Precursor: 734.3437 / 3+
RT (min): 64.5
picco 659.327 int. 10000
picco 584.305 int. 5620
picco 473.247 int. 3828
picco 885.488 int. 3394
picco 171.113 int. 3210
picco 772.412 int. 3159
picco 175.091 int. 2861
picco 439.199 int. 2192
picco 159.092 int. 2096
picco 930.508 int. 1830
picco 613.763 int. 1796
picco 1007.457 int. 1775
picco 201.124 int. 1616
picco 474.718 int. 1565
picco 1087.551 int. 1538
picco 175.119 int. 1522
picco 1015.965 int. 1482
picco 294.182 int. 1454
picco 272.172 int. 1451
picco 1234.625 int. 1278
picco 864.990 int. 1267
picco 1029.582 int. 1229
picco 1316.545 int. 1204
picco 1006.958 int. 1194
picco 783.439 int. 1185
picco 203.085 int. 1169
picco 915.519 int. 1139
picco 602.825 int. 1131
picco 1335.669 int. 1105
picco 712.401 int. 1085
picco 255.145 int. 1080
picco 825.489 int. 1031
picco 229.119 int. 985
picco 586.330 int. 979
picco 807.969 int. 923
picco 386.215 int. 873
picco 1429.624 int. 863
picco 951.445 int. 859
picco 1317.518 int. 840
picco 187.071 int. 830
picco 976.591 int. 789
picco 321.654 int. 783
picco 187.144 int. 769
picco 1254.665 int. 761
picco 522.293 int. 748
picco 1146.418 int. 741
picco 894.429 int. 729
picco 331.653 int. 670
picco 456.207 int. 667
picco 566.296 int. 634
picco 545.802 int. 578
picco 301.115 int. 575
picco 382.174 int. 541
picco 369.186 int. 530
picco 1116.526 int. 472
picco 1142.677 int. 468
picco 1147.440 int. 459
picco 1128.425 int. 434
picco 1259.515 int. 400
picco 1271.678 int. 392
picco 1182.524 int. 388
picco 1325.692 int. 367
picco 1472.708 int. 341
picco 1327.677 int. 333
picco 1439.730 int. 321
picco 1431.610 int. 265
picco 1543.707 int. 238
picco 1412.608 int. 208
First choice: AVENGEEHTFSDLIWSNPR - near certain, 99%
Molecular formula: C96H141N27O33; Theoretical neutral mass: 2200.0185 Da; Mass error: -4.2 ppm; Matched intensity: 54%; Bond coverage: 13 of 18; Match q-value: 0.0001; Species: Mus musculus; Observed mass: 2200.009 Da; Order not fixed by the main ion series: A1-V2, G5-H8, S11-D12
Annotated peaks: {"y1": 175.119, "y2": 272.172, "y3": 386.215, "y4": 473.247, "y5": 659.327, "y6": 772.412, "y7": 885.488, "y9": 1087.551, "y10": 1234.625, "y11": 1335.669, "y15 2+": 894.429, "y16 2+": 951.445, "y17 2+": 1015.965, "b2": 171.113, "b12": 1316.545, "b13": 1429.624, "y2-NH3": 255.145, "y3-NH3": 369.186, "y5-NH3 2+": 321.654, "y17-H2O 2+": 1006.958, "y17-NH3 2+": 1007.457, "b13-NH3": 1412.608, "GE internal": 187.071, "VE-CO internal": 201.124, "VE internal": 229.119, "ENG internal": 301.115, "immonium W": 159.092}

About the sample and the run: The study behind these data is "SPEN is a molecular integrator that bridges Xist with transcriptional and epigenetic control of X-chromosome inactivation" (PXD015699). This sample is of Mus musculus origin. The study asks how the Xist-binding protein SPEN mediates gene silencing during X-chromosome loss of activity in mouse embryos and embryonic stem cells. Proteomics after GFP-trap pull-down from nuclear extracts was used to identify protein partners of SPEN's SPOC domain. Sample conditions: material: nuclear extract; extract: GFP-trap immunoprecipitate. Proteolysis: trypsin. MS/MS on Q Exactive HF-X, fragmentation by HCD.